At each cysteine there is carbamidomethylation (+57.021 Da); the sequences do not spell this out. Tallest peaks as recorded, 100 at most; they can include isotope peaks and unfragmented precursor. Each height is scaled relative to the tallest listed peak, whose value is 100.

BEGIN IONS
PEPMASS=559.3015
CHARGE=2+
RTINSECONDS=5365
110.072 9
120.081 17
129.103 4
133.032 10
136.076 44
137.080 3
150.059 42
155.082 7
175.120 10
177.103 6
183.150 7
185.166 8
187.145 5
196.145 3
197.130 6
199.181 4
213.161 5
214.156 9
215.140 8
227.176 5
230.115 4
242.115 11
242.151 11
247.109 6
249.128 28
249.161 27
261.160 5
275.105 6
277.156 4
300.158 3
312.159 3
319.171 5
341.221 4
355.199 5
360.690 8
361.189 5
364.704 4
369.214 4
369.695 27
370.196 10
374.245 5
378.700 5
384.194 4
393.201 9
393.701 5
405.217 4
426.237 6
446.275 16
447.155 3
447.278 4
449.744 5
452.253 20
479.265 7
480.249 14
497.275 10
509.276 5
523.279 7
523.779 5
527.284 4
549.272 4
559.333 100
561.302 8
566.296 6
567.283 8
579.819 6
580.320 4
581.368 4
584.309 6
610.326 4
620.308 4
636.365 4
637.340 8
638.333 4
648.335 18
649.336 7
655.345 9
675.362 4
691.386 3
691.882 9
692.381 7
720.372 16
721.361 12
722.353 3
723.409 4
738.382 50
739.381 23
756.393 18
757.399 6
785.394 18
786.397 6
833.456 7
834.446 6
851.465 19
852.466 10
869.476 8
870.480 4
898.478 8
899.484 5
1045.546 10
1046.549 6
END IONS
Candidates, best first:
  QTGPISATLVM (confidence 99%)
Modifications: none | Precursor error: +3.2 ppm | Share of listed intensity explained: 29% | Cleavages seen: 8 of 10 | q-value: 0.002 | Source protein: Fibulin-5 (FBLN5, Q9UBX5) | Residues: 396-406 | Protein's organism: Homo sapiens | Precursor neutral mass: 1116.588 Da | Peptide ends: one end was not made by the enzyme | Order not shown by the fragments: Q1-T2, G3-P4
Ion assignments: 738.382 b8-H2O, 150.059 y1, 249.128 y2, 739.381 b8-H2O isotope, 851.465 b9-H2O, 756.393 b8, 480.249 b5-NH3, 497.275 b5, 852.466 b9-H2O isotope, 655.345 b7, 637.340 b7-H2O, 567.283 b6-NH3, 869.476 b9, 479.265 b5-H2O, 757.399 b8 isotope, 566.296 b6-H2O, 584.309 b6, 355.199 int GPIS, 384.194 b4, 870.480 b9 isotope, 230.115 b2, 369.214 int TGPI

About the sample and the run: The sample comes from Homo sapiens. Conditions of this sample: material: decellularized lung tissue. The peptides come from proteins digested with trypsin. The fragmentation method was HCD, and the measurements were made on Orbitrap Fusion Lumos.